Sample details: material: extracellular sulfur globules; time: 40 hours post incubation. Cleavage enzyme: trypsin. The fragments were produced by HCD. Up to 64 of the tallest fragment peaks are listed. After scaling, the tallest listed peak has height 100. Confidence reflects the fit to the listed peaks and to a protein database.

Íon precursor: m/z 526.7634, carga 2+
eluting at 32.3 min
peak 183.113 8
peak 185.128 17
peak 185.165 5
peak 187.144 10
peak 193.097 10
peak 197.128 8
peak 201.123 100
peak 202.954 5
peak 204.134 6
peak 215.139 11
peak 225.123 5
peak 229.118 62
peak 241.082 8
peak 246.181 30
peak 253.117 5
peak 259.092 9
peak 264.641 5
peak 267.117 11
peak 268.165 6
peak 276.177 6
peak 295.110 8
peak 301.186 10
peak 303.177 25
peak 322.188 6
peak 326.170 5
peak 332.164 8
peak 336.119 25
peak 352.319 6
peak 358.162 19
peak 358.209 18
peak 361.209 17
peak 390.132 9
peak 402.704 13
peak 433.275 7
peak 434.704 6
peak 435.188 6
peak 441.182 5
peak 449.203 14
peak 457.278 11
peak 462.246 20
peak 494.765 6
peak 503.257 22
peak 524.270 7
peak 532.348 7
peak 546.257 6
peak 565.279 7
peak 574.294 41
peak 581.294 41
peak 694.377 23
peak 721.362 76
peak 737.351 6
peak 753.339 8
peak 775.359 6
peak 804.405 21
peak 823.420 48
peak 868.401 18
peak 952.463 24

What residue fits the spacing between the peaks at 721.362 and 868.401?
gap=147.039; residue=methionine (M) with oxidation; residue mass=147.035

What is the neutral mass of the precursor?
1051.512 Da, obtained as 2 × (m/z − 1.00728).

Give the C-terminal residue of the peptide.
Arginine [R].

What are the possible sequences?
ALM(+15.99)FAAEQR 99%

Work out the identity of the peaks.
185.128 [b2] | 268.165 [b3-64] | 303.177 [y2] | 332.164 [b3] | 402.704 [y7-64^2] | 434.704 [y7^2] | 494.765 [p-64^2] | 503.257 [y4] | 574.294 [y5] | 721.362 [y6] | 804.405 [y7-64] | 868.401 [y7]

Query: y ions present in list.
y2, y4, y5, y6 and y7.

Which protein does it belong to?
Polyphosphate kinase 2 (ppk2, O68984), residues 405 to 413.

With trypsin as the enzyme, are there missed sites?
Count: 0.